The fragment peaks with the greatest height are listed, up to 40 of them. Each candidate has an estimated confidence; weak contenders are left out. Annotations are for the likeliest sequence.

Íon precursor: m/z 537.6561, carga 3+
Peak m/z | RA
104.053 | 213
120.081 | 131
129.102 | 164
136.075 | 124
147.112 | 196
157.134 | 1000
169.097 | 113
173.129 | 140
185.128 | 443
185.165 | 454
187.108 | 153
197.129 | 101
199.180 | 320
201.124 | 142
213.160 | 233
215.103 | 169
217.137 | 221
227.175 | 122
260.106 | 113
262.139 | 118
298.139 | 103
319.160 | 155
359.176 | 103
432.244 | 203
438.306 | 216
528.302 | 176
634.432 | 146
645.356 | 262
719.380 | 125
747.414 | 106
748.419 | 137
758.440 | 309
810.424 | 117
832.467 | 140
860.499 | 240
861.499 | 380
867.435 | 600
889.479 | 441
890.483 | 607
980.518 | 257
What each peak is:
| m/z | ion |
|---|---|
| 129.102 | y1-H2O |
| 136.075 | Y immonium |
| 147.112 | y1 |
| 438.306 | b4 |
| 634.432 | b6 |
Best hit: KPVIPVPAGYEILSK [possible, 60%]; else none of these [possible, 40%]
Precursor neutral mass: 1609.946 Da

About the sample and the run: Enzyme: trypsin. The fragmentation method was HCD.